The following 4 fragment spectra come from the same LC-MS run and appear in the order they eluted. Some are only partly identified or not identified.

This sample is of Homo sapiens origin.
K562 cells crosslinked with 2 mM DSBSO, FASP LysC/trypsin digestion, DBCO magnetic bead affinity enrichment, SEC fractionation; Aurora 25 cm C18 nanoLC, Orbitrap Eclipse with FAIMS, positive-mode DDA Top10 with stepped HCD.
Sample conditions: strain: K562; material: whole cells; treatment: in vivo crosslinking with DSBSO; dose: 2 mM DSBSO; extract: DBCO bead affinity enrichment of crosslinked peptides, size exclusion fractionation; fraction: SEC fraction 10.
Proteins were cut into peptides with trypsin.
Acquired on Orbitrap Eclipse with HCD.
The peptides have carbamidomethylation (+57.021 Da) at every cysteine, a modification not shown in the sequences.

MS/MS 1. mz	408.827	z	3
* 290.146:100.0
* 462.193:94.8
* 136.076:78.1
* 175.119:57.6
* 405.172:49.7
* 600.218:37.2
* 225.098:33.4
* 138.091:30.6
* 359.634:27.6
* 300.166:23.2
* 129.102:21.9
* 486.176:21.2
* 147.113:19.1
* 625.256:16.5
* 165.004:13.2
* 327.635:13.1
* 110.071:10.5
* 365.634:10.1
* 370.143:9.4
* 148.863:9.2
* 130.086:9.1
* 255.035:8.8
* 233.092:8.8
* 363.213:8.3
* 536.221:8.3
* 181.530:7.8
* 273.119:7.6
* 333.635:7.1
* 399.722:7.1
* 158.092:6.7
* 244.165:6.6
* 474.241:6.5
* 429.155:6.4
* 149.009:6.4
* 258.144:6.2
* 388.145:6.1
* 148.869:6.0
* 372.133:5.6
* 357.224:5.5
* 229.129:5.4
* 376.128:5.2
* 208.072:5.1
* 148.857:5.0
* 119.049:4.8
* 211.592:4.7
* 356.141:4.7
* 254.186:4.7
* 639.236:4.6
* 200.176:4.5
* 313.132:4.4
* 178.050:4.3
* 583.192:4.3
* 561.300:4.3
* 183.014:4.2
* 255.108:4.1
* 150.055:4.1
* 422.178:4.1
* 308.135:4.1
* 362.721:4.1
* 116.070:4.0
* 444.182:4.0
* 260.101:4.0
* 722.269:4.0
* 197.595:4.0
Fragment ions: immonium H (110.071), immonium Y (136.076), y1-NH3 (158.092), y1 (175.119), b2 (225.098), y2-NH3 (273.119), y2 (290.146), b3-CH4SO (308.135), y5++ (313.132), b3 (372.133), int(M[Oxidation]GGN) (376.128), y3-NH3 (388.145), y3 (405.172), b5-CH4SO (422.178), b4 (429.155), y4-H2O (444.182), y4 (462.193), b5 (486.176), b6-CH4SO (536.221), b6-NH3 (583.192), b6 (600.218), y5 (625.256), y6-NH3 (722.269)
Rank 1: SHM[Oxidation]GGNYGDDR, 99%
Modifications: oxidation on M3
Share of listed intensity explained: 62%
Order not shown by the fragments: S1-H2

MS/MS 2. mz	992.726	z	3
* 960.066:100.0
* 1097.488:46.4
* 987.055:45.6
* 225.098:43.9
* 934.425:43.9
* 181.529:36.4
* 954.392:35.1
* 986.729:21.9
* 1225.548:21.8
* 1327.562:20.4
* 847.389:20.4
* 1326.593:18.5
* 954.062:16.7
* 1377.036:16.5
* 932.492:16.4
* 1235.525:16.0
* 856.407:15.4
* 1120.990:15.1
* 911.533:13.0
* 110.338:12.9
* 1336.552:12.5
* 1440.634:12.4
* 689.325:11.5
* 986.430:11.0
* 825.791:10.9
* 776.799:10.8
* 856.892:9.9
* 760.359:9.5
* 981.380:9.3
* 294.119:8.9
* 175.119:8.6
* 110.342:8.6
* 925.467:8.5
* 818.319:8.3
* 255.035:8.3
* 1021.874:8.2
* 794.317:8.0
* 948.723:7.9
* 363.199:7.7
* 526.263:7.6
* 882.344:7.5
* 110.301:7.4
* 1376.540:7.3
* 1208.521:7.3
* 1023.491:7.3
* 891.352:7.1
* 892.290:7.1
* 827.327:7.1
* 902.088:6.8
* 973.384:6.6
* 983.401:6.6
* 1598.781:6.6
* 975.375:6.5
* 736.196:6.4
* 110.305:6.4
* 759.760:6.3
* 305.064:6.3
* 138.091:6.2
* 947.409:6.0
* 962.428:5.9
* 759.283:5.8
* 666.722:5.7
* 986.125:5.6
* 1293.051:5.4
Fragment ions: y1 (175.119), b2 (225.098), b3-H3PO4 (294.119), int(HS[Phospho]) (305.064), y3 (363.199), y4 (526.263), b11-H2O++ (666.722), y5 (689.325), b6 (736.196), int(PNCSWN) (759.283), b12-H2O++ (759.760), y6 (760.359), b13-H3PO4++ (776.799), b7-H3PO4 (794.317), b13++ (825.791), b14-H3PO4++ (827.327), y7 (847.389), b15-H3PO4++ (891.352), b7 (892.290), y8 (934.425), parent-H3PO4+++ (960.066), parent-H2O+++ (986.729), parent-NH3+++ (987.055), b16++ (1021.874), y9 (1097.488), y18++ (1120.990), y10-NH3 (1208.521), y10 (1225.548), y20++ (1235.525), y21++ (1293.051), y11 (1326.593), y22-H3PO4++ (1327.562), y22++ (1376.540), y22++ M+1 (1377.036), y12 (1440.634)
Rank 1: SHS[Phospho]DNDRPNCSWNTQYSSAYYTSR, 90%; alternatively S[Phospho]HSDNDRPNCSWNTQYSSAYYTSR, 10%
Modifications: phosphorylation on S3
Share of listed intensity explained: 66%
Order not shown by the fragments: S1-H2, N5-D6, P8-W12, T22-S23

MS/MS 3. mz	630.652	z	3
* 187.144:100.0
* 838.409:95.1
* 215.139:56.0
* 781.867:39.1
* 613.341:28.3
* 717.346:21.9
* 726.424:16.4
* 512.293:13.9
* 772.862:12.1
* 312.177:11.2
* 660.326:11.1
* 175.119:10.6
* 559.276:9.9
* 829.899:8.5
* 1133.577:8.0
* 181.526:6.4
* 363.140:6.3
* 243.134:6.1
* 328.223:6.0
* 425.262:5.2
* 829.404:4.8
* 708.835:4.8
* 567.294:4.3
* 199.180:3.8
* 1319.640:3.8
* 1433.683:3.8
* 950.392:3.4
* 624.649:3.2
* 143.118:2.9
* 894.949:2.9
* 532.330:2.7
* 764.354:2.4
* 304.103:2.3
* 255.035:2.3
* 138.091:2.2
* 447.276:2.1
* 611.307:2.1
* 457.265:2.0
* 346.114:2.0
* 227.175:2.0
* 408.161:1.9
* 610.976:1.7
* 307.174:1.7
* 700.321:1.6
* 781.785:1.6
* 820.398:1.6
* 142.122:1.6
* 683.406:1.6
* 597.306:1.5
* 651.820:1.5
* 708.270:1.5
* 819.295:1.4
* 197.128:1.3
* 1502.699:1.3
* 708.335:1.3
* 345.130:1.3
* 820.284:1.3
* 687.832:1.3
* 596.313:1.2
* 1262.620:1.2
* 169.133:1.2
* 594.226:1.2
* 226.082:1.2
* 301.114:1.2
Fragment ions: no ion series assigned
Rank 1: no reliable match

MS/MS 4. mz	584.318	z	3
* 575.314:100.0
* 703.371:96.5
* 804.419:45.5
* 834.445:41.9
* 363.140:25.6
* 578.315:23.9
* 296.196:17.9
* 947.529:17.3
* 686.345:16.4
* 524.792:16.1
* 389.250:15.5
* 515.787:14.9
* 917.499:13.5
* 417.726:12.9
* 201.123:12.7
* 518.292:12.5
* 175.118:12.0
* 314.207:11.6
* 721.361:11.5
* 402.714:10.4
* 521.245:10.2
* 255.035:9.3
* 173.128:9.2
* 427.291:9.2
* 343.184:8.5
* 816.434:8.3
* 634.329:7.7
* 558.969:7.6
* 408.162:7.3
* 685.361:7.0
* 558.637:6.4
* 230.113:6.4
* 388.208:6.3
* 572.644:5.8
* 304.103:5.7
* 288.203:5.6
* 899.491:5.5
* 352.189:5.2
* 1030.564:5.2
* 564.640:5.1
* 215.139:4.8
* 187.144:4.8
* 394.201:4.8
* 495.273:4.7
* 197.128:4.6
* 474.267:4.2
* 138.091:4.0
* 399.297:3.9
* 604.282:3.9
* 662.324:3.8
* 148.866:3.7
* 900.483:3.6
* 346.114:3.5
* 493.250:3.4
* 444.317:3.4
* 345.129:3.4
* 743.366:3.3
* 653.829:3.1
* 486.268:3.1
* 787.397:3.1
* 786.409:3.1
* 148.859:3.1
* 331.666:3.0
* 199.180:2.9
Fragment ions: no ion series assigned
Rank 1: none found